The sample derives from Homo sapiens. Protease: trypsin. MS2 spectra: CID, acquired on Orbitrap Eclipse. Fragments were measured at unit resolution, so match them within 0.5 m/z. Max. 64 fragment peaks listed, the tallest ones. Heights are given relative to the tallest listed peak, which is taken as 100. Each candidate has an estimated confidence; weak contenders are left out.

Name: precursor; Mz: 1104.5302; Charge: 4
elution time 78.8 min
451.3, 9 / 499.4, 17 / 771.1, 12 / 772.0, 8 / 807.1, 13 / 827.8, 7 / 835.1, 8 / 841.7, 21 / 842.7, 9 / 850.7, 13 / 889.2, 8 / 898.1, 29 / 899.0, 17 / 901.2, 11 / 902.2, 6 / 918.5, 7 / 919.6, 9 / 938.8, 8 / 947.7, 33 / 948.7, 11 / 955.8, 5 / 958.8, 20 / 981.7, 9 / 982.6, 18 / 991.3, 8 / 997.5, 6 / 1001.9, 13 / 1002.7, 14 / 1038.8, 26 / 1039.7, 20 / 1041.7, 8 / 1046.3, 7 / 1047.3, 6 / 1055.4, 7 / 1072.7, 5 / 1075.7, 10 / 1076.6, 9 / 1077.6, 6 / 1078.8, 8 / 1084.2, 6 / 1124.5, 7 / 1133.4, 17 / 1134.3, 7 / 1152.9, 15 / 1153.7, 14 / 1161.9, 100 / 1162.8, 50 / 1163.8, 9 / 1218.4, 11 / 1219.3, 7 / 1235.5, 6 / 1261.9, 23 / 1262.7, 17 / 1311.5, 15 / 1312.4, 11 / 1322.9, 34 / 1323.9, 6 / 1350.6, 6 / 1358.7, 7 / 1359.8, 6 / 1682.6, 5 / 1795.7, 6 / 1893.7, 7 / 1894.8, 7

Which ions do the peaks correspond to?
451.3 [y1 +K(tmtpro)], 499.4 [y3(2+) +NK(tmtpro)], 850.7 [y10(2+)], 901.2 [y11(2+) +T], 958.8 [y12(2+) +D], 1001.9 [y13(2+) +S], 1161.9 [y16(2+) +GDF], 1218.4 [y17(2+) +L], 1261.9 [y18(2+) +S], 1311.5 [y19(2+) +V], 1235.5 [b8], 1350.6 [b9 +D], 898.1 [b13(2+)], 1893.7 [b14 +V], 947.7 [b14(2+)], 1078.8 [y4-H2O], 1152.9 [y16-H2O(2+)], 1038.8 [b16-H2O(2+)], 1124.5 [b18-H2O(2+)], 1075.7 [y14(2+) or b17(2+)], 1133.4 [b18(2+) or y15(2+)], 1894.8 [b14 isotope]

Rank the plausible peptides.
(tmtpro)-SSEYSDDFDSDEIVSLGDFSDTSADENSVNK(tmtpro)K(tmtpro)
Posterior probability: 99%

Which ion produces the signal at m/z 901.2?
At m/z 901.2: y11(2+), corresponding to the last 11 residues (TSADENSVNKK), charge 2+.

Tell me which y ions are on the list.
y1, y3, y10, y11, y12, y13, y16, y17, y18 and y19.

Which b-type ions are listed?
b8, b9, b13 and b14.